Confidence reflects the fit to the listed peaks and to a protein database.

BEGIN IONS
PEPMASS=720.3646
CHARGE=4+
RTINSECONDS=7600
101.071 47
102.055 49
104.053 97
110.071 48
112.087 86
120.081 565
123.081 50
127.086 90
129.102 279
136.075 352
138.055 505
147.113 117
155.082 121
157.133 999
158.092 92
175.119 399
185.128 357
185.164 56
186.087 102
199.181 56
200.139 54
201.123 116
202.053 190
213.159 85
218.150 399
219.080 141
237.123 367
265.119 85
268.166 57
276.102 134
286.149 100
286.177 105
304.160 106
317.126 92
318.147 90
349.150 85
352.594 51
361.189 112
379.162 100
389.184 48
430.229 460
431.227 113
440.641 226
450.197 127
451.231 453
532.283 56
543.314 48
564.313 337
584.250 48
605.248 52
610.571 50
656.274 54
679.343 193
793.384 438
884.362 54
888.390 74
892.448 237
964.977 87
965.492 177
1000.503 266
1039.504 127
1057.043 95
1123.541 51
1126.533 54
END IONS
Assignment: AITYN[+0.9840]AMLAETSTVFHQNDVKIPDAK
Match probability: 65%
Lower-ranked matches: AITYNAMLAETSTVFHQNDVKIPDAK as its M+1 isotope (20%)
Either deamidation, or the instrument picked a heavier isotope.
Protein match: Transmembrane protein 70, mitochondrial (TMEM70, Q9BUB7) | Protein positions: 181-206 | Taxon: Homo sapiens | Observed mass: 2877.429 Da
Labelled peaks for the first candidate: 101.071 -> Q immonium | 102.055 -> E immonium | 104.053 -> M immonium | 110.071 -> H immonium | 120.081 -> F immonium | 129.102 -> y1-H2O | 136.075 -> Y immonium | 147.113 -> y1 | 157.133 -> a2 | 185.128 -> b2 | 200.139 -> y2-H2O | 201.123 -> y2-NH3 | 218.150 -> y2 | 237.123 -> int. TY-CO | 265.119 -> int. TY | 268.166 -> b3-H2O | 286.177 -> b3 | 430.229 -> y4 | 431.227 -> b4-H2O | 543.314 -> y5 | 564.313 -> y10(2+) | 964.977 -> y17(2+) | 1000.503 -> y18(2+) | 1057.043 -> y19(2+)

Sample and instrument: The sample material stems from Homo sapiens. Experimental condition: strain: primary erythroid progenitor (CFU-E) cells; material: whole cell lysate; clinical group: healthy donor; treatment: unstimulated, growth factor deprived; method: label-free LC-MS/MS, Q Exactive. Digestion: trypsin. The method of fragmentation was HCD.